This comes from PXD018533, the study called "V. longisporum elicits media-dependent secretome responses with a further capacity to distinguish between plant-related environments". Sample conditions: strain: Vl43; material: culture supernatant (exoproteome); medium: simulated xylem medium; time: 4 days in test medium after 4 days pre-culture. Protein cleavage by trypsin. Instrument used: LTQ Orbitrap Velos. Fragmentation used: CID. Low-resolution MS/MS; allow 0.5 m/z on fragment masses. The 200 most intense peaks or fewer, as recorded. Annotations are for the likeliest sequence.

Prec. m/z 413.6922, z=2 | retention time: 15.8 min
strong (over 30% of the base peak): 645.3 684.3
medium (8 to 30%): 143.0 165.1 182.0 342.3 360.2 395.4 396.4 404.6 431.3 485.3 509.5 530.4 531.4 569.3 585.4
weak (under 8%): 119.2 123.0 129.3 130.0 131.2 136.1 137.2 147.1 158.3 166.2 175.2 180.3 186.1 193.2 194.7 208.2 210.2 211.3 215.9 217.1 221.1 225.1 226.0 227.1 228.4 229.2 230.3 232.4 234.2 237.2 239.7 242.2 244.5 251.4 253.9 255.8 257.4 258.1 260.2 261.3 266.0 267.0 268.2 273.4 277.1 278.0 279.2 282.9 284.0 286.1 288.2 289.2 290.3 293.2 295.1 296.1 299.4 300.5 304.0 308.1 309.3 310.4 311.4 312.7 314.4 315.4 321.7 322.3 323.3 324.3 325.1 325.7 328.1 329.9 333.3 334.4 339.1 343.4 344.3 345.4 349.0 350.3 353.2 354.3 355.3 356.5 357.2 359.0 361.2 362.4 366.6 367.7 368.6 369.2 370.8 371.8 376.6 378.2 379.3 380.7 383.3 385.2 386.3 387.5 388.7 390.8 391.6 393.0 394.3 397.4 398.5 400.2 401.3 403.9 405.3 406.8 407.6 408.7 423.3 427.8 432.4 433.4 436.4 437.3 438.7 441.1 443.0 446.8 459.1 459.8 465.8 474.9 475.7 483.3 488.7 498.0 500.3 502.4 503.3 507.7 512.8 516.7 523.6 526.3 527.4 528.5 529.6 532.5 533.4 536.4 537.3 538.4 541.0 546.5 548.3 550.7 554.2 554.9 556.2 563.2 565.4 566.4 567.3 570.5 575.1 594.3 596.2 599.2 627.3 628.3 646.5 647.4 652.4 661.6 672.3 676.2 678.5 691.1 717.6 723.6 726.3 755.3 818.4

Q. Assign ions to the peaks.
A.
y1 182.0
y2 342.3
y3 441.1
y4 569.3
y5 684.3
y6 755.3
y6++ 378.2
b2 143.0
b3 258.1
b4 386.3
b5 485.3
b6 645.3
y1-NH3 165.1
p-H2O++ 404.6
Y immonium 136.1
y4 isotope 570.5
b6 isotope 646.5

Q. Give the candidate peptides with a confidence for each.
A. AADKVC(+57.02)Y
Assignment confidence: secure, 99%

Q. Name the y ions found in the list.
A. y1, y2, y3, y4, y5 and y6.